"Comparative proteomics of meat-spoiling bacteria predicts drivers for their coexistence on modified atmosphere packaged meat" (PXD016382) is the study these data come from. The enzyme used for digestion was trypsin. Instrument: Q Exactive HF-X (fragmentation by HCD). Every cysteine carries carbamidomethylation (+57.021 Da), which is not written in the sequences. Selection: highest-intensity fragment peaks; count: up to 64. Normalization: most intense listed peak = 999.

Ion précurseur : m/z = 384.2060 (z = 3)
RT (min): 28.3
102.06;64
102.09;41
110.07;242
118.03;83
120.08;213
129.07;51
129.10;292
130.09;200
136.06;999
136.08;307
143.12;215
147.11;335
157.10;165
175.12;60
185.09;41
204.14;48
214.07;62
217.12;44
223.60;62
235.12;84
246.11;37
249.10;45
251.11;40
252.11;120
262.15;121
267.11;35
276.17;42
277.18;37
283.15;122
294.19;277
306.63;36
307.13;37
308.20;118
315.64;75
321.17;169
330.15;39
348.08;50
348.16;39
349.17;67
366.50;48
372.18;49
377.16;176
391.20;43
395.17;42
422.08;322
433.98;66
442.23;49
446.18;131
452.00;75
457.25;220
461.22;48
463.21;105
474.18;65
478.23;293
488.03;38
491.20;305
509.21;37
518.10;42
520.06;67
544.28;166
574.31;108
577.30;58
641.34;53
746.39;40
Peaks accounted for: a1 at 102.06 | H immonium at 110.07 | y1 at 175.12 | b2-H2O at 249.10 | y2 at 262.15 | b2 at 267.11 | y3 at 391.20 | b4 at 461.22 | y4 at 478.23 | b5 at 574.31 | y5 at 577.30
Suggested sequence: EHPPLVSESR, 90%
Modifications: none; Elemental formula: C49H79N15O17; Mass error: +15.9 ppm; Share of listed intensity explained: 14%; Source protein: ABC transporter permease (CKN69_11395, A0A2R8A0Z6); Protein's organism: Carnobacterium divergens; Residues the ladder does not order: E1-H2